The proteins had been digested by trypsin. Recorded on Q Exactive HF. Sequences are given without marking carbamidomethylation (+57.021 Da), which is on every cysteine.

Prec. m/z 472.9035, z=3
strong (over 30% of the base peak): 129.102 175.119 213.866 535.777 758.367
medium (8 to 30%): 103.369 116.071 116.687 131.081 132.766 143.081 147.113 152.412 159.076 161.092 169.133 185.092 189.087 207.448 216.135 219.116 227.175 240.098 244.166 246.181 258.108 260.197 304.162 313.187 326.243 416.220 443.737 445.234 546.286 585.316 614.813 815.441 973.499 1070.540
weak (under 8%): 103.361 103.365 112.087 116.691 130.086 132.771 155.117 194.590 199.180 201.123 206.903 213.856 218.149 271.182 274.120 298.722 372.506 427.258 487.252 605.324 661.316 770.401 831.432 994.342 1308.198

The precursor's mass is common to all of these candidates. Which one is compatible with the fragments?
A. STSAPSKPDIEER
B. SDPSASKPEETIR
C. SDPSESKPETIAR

Select A (STSAPSKPDIEER). Matched b and y ion counts: 12 for A, 1 for B and 1 for C.

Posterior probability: 99%
Fragment ions: 112.087 [imm R-NH3]; 161.092 [a2]; 175.119 [y1]; 189.087 [b2]; 258.108 [b3-H2O]; 304.162 [y2]; 313.187 [internal PSK]; 443.737 [y7²⁺]; 487.252 [y8²⁺]; 535.777 [y9²⁺]; 546.286 [y4]; 614.813 [y11²⁺]; 661.316 [y5]; 758.367 [y6]; 973.499 [y8]; 1070.540 [y9]